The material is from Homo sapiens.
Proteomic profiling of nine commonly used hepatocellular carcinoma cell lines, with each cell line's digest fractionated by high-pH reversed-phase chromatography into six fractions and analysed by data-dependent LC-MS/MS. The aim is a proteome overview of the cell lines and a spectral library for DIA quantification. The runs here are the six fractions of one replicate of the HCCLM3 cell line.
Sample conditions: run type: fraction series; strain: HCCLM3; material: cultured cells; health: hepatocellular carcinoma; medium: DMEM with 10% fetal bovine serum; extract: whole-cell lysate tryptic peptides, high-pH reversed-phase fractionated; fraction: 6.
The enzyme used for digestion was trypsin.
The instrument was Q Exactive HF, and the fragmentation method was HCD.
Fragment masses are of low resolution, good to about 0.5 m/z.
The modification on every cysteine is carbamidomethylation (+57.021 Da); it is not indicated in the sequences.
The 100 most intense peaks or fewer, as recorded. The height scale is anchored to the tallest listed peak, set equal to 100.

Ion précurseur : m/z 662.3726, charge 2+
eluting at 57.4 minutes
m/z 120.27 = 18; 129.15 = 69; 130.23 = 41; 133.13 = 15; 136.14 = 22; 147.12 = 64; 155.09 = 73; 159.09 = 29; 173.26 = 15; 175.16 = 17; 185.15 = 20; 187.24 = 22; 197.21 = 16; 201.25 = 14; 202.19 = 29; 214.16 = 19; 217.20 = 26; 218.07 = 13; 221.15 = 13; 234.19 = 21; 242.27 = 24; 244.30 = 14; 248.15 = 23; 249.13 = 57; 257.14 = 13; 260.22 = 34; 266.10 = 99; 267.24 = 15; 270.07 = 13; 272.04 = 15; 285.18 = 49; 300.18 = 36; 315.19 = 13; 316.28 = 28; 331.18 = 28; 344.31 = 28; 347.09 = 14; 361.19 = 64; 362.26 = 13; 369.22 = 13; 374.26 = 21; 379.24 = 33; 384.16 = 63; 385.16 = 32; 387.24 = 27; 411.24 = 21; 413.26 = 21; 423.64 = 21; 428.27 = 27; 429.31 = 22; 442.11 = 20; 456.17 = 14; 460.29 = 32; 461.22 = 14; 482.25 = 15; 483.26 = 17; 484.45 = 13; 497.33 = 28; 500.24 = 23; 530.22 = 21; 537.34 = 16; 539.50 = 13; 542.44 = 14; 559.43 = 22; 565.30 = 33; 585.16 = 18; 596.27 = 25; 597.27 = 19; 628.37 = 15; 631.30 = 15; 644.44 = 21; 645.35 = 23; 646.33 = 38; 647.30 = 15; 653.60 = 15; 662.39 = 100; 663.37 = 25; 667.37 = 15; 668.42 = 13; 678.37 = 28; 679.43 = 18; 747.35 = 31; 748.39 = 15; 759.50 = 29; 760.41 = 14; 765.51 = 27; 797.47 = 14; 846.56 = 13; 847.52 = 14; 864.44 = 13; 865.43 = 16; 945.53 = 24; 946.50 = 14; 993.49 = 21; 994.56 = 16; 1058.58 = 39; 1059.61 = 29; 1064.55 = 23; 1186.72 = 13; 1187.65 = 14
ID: HQLWLSVEALK
Estimated probability: 0.99
Elemental formula: C62H98N16O16; Error: -3.0 ppm; Intensity explained: 41%; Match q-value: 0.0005; Species: Homo sapiens; Precursor neutral mass: 1322.731 Da; Cleavage: one end was not made by the enzyme
Fragment annotation: y1-H2O = 129.15; y1 = 147.12; immonium W = 159.09; b2-H2O = 248.15; b2-NH3 = 249.13; y2 = 260.22; b2 = 266.10; y3 = 331.18; b3-H2O = 361.19; b3 = 379.24; y4 = 460.29; a4 = 537.34; y5 = 559.43; b4 = 565.30; y6-H2O = 628.37; y6 = 646.33; y6 isotope = 647.30; precursor-H2O^2+ = 653.60; b5 = 678.37; b6-H2O = 747.35; y7 = 759.50; y7 isotope = 760.41; b6 = 765.51; b7-H2O = 846.56; b7 = 864.44; y8 = 945.53; y8 isotope = 946.50; b8 = 993.49; b8 isotope = 994.56; y9 = 1058.58; y9 isotope = 1059.61; b9 = 1064.55; y10 = 1186.72